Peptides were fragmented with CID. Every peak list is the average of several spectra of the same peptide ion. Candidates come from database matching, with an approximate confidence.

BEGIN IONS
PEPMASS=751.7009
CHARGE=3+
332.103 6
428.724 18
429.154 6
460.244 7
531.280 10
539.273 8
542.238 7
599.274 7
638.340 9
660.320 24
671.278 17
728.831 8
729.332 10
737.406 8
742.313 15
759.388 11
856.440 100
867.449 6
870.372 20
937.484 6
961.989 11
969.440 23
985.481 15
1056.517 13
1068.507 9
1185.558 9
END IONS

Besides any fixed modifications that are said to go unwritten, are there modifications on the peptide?
Negative.

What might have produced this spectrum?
{"SDEPLEAQVVEAEPVEAGQQK": "secure, 99%"}

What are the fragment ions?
{"856.44": "y(8)", "660.32": "y(6)", "969.44": "b(9)", "870.37": "b(8)", "428.72": "y(8)^2+", "671.28": "b(6)", "985.48": "y(9)", "742.31": "b(7)", "1056.52": "y(10)", "759.39": "y(7)", "531.28": "y(5)", "1068.51": "b(10)", "1185.56": "y(11)", "638.34": "int PLEAQV", "539.27": "int PLEAQ", "460.24": "y(4)", "542.24": "b(5)", "332.10": "b(3)", "429.15": "b(4)"}

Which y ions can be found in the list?
y4, y5, y6, y7, y8, y9, y10 and y11.

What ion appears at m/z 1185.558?
m/z 1185.558 is due to y(11), that is, the last 11 residues (EAEPVEAGQQK), charge 1+.